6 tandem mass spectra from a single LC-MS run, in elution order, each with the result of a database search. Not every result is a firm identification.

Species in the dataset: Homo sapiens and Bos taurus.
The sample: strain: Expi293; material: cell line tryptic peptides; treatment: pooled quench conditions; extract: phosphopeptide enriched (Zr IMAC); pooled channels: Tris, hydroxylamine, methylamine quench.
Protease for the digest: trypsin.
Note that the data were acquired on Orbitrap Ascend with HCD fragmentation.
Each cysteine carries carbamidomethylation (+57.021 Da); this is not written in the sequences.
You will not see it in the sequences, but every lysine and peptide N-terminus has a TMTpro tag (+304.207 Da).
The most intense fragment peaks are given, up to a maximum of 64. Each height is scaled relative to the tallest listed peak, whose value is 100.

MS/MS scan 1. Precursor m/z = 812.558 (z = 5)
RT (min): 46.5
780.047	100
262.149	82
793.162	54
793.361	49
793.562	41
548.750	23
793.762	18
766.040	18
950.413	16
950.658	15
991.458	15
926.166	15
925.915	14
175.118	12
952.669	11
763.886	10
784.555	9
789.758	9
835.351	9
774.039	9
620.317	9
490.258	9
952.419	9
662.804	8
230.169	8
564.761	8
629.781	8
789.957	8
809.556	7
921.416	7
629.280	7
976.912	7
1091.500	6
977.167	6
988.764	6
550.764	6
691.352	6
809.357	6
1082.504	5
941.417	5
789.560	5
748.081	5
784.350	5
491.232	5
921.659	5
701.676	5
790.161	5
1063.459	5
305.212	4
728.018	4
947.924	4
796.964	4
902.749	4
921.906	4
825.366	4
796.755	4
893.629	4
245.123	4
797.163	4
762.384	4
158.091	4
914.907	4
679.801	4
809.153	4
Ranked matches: {"EGEAAGGDHETESTS(+79.97)DKETDIDDRYGDLDSR": "very low", "EGEAAGGDHETES(+79.97)TSDKETDIDDRYGDLDSR": "very low", "EGEAAGGDHETESTSDKET(+79.97)DIDDRYGDLDSR": "very low", "EGEAAGGDHETEST(+79.97)SDKETDIDDRYGDLDSR": "very low"}
Assignments (best match):
y2 262.149
y9++ 548.750
b8 991.458
y1 175.118
b3 620.317
y4 490.258
y11++ 662.804
b9++ 564.761
b10++ 13C 629.781
prec-NH3^5 13C2 809.556
b10++ 629.280
b4 691.352
prec-NH3^5 13C 809.357
y8++ 491.232
whole tag 305.212
y7 825.366
y2-NH3 245.123
b5 762.384
y1-NH3 158.091
b11++ 679.801
prec-NH3^5 809.153

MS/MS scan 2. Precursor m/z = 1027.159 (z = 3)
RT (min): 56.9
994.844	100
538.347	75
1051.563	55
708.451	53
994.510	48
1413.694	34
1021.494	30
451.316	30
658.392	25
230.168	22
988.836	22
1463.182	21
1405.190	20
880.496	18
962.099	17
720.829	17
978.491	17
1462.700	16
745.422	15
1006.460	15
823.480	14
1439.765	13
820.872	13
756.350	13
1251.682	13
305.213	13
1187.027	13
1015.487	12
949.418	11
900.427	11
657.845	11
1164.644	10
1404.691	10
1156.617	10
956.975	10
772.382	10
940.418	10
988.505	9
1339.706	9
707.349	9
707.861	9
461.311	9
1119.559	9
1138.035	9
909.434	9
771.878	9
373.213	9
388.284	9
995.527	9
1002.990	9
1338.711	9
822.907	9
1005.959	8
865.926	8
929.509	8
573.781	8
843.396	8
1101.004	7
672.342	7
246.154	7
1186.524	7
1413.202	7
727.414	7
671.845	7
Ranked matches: {"RQSS(+79.97)PSCGPVAETSSIGNGDGISK": "medium", "RQS(+79.97)SPSCGPVAETSSIGNGDGISK": "very low"}
Source protein: Mitogen-activated protein kinase kinase kinase kinase 5 (MAP4K5, Q9Y4K4)
Assignments (best match):
prec-H3PO4+++ 13C 994.844
y2 538.347
y8 1051.563
y4 708.451
prec-H3PO4+++ 994.510
b11-H3PO4 1413.694
prec-NH3+++ 1021.494
y1 451.316
b3-H2O 658.392
y6 880.496
b10++ 720.829
b4-H3PO4 745.422
b16-NH3++ 1006.460
y5 823.480
y12 1439.765
b12++ 820.872
b11++ 756.350
y10 1251.682
whole tag 305.213
b20++ 13C 1187.027
b15-H2O++ 949.418
y9 1164.644
b12-H3PO4++ 13C 772.382
y11 13C 1339.706
b11-H3PO4++ 707.349
b1 461.311
b15-H3PO4++ 909.434
b12-H3PO4++ 771.878
b4-H3PO4++ 373.213
y11 1338.711
b16-H2O++ 1005.959
b14-H3PO4++ 865.926
b6-H3PO4 929.509
b8-H3PO4++ 573.781
b4 843.396
b10-H3PO4++ 13C 672.342
b20++ 1186.524
b10-H3PO4++ 671.845

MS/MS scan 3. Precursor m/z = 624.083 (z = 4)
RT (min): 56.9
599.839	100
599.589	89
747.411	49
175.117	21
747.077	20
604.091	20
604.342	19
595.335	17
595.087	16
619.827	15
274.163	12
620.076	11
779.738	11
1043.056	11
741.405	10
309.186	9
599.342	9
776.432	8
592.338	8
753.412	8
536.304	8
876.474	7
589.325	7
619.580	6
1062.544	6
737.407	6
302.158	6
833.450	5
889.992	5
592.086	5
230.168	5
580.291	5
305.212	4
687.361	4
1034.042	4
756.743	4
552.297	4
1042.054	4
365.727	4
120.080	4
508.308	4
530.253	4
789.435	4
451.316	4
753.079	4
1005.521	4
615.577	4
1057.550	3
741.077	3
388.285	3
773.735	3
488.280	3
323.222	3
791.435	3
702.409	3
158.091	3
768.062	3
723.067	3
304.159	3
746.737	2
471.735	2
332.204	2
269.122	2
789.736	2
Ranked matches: {"RSS(+79.97)LNGKGESSLTALER": "low", "RS(+79.97)SLNGKGESSLTALER": "low"}
Source protein: Cell division cycle-associated protein 2 (CDCA2, Q69YH5)
Assignments (best match):
prec-H3PO4++++ 13C 599.839
prec-H3PO4++++ 599.589
y1 175.117
prec-NH3++++ 619.827
prec-NH3++++ 13C 620.076
b3-H3PO4++ 309.186
y12++ 776.432
y8 876.474
y5 589.325
prec-H2O++++ 619.580
y10 1062.544
y13++ 833.450
y14++ 889.992
whole tag 305.212
b4-H3PO4++ 365.727
y7 789.435
y9 1005.521
b16+++ 773.735
y4 488.280
y6 702.409
y1-NH3 158.091
y2 304.159
b5++ 471.735

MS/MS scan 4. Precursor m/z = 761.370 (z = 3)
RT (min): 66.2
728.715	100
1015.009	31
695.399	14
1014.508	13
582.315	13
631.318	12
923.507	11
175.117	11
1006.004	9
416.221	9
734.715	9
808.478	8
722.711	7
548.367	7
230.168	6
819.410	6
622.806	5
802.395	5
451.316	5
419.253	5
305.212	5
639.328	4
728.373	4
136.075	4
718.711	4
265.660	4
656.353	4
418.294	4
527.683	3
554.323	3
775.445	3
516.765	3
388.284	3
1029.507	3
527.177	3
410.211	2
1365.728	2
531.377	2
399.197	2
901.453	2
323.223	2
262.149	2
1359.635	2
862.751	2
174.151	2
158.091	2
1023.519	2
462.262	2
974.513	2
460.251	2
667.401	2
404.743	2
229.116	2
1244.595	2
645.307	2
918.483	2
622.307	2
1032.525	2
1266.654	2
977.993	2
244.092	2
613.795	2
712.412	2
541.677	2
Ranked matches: {"NYILDQTNVYGS(+79.97)AQRR": "high"}
PTMs: phosphorylation on S12
Formula: C89[13C]7H154N27[15N]2O33P
Assignments:
prec-H3PO4+++ 728.715
b3 695.399
b2 582.315
y11-H3PO4++ 631.318
b5 923.507
y1 175.117
b4 808.478
y7-H3PO4 819.410
b1 419.253
whole tag 305.212
Y immonium 136.075
y4++ 265.660
y6-H3PO4 656.353
a2 554.323
y9-H3PO4++ 516.765
y7-H3PO4++ 410.211
b9 1365.728
y1-NH3 158.091
a3 667.401
internal-LD 229.116
y8-H3PO4 918.483
y9-H3PO4 1032.525
b8 1266.654
internal-DQ 244.092

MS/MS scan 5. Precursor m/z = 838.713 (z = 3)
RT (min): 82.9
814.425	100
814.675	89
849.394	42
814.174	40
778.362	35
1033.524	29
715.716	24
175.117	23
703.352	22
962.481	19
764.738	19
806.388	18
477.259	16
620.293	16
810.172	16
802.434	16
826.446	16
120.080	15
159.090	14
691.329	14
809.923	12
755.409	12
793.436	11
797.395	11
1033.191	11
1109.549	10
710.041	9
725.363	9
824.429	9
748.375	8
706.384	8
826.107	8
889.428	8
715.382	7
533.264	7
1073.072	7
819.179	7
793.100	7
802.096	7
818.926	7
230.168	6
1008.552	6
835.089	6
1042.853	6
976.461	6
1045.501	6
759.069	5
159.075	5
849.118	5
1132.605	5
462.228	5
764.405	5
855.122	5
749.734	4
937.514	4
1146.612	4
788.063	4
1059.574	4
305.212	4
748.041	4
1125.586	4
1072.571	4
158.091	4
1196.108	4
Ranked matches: {"GDPEWSSETDALVGS(+79.97)RLSHS": "low", "GDPEWSSETDALVGSRLS(+79.97)HS": "very low"}
Source protein: Transmembrane protein 179B (TMEM179B, Q7Z7N9)
Assignments (best match):
b4 703.352
b2 477.259
W immonium 159.090
y7-H3PO4 725.363
y8-H3PO4 824.429
b5 889.428
y10-H3PO4 1008.552
b6 976.461
b7-H2O 1045.501
y9-H3PO4 937.514
whole tag 305.212

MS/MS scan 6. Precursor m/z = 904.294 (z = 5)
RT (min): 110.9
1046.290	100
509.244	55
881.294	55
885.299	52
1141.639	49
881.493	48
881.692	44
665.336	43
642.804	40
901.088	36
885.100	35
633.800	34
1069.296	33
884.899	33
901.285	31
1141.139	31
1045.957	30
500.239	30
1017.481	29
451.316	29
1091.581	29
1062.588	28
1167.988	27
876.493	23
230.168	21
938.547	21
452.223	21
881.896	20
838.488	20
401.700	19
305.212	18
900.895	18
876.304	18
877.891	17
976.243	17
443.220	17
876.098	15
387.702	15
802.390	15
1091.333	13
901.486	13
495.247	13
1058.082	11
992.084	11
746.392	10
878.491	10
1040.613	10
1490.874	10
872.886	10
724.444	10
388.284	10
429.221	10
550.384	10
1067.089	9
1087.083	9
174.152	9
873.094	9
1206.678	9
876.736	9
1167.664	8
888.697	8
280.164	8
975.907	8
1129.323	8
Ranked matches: {"TGSDHTNPTS(+79.97)PLLVKPSDLLEENKINSSVK": "medium", "TGSDHTNPT(+79.97)SPLLVKPSDLLEENKINSSVK": "very low"}
Source protein: RalBP1-associated Eps domain-containing protein 1 (REPS1, Q96D71)
Assignments (best match):
y20+++ 13C 1046.290
b7++ 509.244
y15++ 13C 1141.639
b4 665.336
b10-H3PO4++ 642.804
y15++ 1141.139
y20+++ 1045.957
b7-H2O++ 500.239
b7 1017.481
y1 451.316
b6++ 452.223
y5 838.488
b5++ 401.700
whole tag 305.212
y18+++ 13C 976.243
b6-H2O++ 443.220
b5 802.390
b15+++ 746.392
y10++ 878.491
y4 724.444
y2 550.384
y23+++ 1167.664
y18+++ 975.907